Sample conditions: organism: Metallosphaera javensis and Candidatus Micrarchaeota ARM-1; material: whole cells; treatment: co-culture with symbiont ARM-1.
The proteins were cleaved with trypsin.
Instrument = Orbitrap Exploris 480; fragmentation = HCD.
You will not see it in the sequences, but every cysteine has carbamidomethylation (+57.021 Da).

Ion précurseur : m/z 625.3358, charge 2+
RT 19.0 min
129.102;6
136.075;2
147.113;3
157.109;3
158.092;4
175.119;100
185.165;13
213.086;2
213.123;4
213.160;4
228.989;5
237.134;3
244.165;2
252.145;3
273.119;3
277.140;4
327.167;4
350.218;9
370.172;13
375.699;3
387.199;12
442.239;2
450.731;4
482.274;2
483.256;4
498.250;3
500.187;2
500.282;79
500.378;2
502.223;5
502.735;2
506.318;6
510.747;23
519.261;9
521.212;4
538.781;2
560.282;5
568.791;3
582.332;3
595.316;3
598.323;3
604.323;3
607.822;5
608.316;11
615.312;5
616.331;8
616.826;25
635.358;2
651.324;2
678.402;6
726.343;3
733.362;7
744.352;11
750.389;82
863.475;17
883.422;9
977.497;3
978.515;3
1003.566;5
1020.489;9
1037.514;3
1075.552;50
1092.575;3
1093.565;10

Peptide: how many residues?
The peptide is 10 residues long.

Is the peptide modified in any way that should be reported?
No modifications to list.

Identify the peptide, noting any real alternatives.
LVHREDLPDR 99%

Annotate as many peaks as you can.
{"175.12": "y(1)", "750.39": "b(6)", "500.28": "y(4)", "1075.55": "b(9)", "616.83": "p-17^2+", "510.75": "y(8)-17^2+", "863.48": "b(7)", "185.17": "a(2)", "370.17": "y(3)-17", "387.20": "y(3)", "744.35": "y(6)", "1020.49": "y(8)-17", "350.22": "b(3)", "519.26": "y(8)^2+", "883.42": "y(7)-17", "616.33": "p-18^2+", "733.36": "b(6)-17", "506.32": "b(4)", "615.31": "y(5)", "560.28": "y(9)-17^2+", "158.09": "y(1)-17", "483.26": "y(4)-17", "450.73": "y(7)^2+", "213.16": "b(2)", "273.12": "y(2)-17", "375.70": "b(6)^2+", "726.34": "y(6)-18", "568.79": "y(9)^2+", "157.11": "y(1)-18", "237.13": "int(VH)", "1037.51": "y(8)", "635.36": "b(5)", "213.09": "int(PD)", "482.27": "y(4)-18"}